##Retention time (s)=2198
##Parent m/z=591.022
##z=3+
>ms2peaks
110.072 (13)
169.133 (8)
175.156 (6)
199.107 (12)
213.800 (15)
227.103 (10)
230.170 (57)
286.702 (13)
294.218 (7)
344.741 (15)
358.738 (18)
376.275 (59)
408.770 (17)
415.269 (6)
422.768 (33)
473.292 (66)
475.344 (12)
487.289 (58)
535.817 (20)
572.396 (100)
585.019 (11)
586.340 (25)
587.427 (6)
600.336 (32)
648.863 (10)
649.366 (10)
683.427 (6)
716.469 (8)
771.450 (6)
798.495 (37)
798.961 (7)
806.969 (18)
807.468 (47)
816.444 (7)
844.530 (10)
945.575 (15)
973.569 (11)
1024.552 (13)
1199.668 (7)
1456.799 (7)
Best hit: (+229.16)-K(+229.16)EQEPEPVK(+229.16) - secure, 99%
Modifications: a TMT 6/10/11-plex tag on the N-terminus, a TMT 6/10/11-plex tag on K1 and a TMT 6/10/11-plex tag on K9
Theoretical neutral mass: 1770.0496 Da
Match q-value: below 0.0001
Protein: Protein phosphatase 1 regulatory subunit 3A (PPP1R3A, A0A5F5Q4B8)
Ions assigned: 199.107 is int EP-CO; 227.103 is int EP; 230.170 is cleaved tag; 286.702 is y(3)++; 294.218 is b(1)++; 358.738 is b(2)++; 376.275 is y(1); 422.768 is b(3)++; 475.344 is y(2); 487.289 is b(4)++; 535.817 is b(5)++; 572.396 is y(3); 585.019 is prec-H2O+++; 587.427 is b(1); 600.336 is b(6)++; 648.863 is b(7)++; 649.366 is b(7)++ iso1; 683.427 is y(4)-H2O; 716.469 is b(2); 798.495 is y(5); 844.530 is b(3); 945.575 is a(4); 973.569 is b(4); 1199.668 is b(6)

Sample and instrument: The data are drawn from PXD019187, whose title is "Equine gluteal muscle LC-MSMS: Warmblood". The biological material was derived from Equus caballus. Sample conditions: strain: Warmblood; material: gluteus medius muscle; mixed groups: myofibrillar myopathy and control horses in one TMT10 set; extract: RIPA buffer protein extract, tryptic peptides. The proteins were cleaved with trypsin. Acquisition instrument: Q Exactive HF.